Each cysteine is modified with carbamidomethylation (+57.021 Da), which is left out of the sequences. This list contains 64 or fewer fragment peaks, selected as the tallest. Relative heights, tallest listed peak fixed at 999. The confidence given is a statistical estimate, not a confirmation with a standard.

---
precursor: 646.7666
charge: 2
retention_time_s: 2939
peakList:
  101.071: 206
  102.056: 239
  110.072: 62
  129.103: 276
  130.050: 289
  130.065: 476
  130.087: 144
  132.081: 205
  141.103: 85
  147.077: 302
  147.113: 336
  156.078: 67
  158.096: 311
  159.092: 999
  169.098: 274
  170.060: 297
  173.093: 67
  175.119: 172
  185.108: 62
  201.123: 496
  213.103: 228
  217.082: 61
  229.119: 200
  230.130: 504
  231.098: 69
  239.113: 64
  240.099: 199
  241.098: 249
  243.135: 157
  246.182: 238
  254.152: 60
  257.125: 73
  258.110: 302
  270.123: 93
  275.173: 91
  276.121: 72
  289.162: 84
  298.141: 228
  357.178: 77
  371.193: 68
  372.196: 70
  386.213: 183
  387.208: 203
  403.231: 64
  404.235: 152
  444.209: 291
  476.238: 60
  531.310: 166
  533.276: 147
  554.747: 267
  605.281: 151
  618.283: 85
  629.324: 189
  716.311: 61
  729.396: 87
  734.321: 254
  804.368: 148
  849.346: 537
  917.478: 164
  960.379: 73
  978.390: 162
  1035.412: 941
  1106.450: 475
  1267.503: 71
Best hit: WAGEDEEDDVK
Confidence: very high
Modified residues: none
Theoretical neutral mass: 1291.5204 Da
Precursor error: -1.4 ppm
Matched intensity: 44%
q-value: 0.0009
Source protein: Eukaryotic translation initiation factor 3 subunit J (EIF3J, Q5ZKA4)
Residues: 33-43
Measured neutral mass: 1291.519 Da
Peak labels: 102.056 [imm(E)]; 129.103 [y1-H2O]; 130.087 [y1-NH3]; 147.113 [y1]; 159.092 [imm(W)]; 230.130 [a2]; 240.099 [internal AGE-H2O]; 246.182 [y2]; 258.110 [internal AGE]; 476.238 [y4]; 605.281 [y5]; 716.311 [y6-H2O]; 734.321 [y6]; 849.346 [y7]; 960.379 [y8-H2O]; 978.390 [y8]; 1035.412 [y9]; 1106.450 [y10]

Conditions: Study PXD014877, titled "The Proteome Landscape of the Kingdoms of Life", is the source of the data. Automated in-StageTip (PreOmics iST) lysis, reduction and alkylation at 95 °C, trypsin/LysC digestion; eukaryotic peptides fractionated into 8 high-pH reversed-phase fractions; nanoLC on uPAC micropillar columns, label-free DDA on Q Exactive HF-X. The sample: organism: Gallus gallus; fraction: high-pH fraction 7. Proteins were proteolysed with trypsin. These are HCD spectra.